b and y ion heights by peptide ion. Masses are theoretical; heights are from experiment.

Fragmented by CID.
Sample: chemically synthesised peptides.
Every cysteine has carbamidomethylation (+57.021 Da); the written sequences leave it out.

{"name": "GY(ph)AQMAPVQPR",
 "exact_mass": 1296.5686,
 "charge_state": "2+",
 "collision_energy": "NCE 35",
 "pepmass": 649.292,
 "mass_to_charge": [272.17,301.06,372.10,400.23,499.30,500.15,596.35,620.78,631.19,667.39,702.23,798.43,799.28,898.35,926.49,997.52,1026.41],
 "rel": [13.0,4.0,5.0,9.0,3.0,9.0,100.0,2.0,46.0,43.0,66.0,16.0,4.0,10.0,5.0,4.0,20.0],
 "annotation": ["y2","b2","b3","y3","y4","b4","y5","y10^2","b5","y6","b6","y7","b7","b8","y8","y9","b9"]}

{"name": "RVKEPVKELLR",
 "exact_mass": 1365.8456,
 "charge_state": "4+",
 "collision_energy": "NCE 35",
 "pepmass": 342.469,
 "mass_to_charge": [128.76,175.12,192.64,201.15,256.18,257.16,279.85,285.52,288.20,305.69,322.86,328.53,329.72,355.22,360.56,379.25,384.27,401.29,404.26,419.27,427.78,483.79,492.30,513.31,530.33,658.42,709.44],
 "rel": [10.0,10.0,1.0,1.0,13.0,42.0,3.0,42.0,14.0,2.0,7.0,1.0,10.0,7.0,3.0,4.0,21.0,10.0,3.0,16.0,100.0,6.0,4.0,7.0,7.0,5.0,1.0],
 "annotation": ["b3^3","y1","b3^2","y3^2","b2","b4^2","b7^3","y7^3","y2","b5^2","b8^3","y8^3","y5^2","b6^2","b9^3","y6^2","b3","y3","y10^3","b7^2","y7^2","b8^2","y8^2","b4","y4","y5","b6"]}

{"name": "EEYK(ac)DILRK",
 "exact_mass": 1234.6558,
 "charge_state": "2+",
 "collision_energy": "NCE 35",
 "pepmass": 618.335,
 "mass_to_charge": [259.09,303.21,354.15,407.76,410.69,416.30,422.16,467.23,489.29,529.38,545.28,553.81,592.26,644.41,707.29,814.51,820.37,933.46,977.58,1089.56,1106.62],
 "rel": [8.0,18.0,2.0,7.0,14.0,22.0,2.0,2.0,100.0,48.0,17.0,21.0,8.0,47.0,11.0,24.0,7.0,18.0,21.0,38.0,6.0],
 "annotation": ["b2","y2","b5^2","y6^2","b6^2","y3","b3","b7^2","y7^2","y4","b8^2","y8^2","b4","y5","b5","y6","b6","b7","y7","b8","y8"]}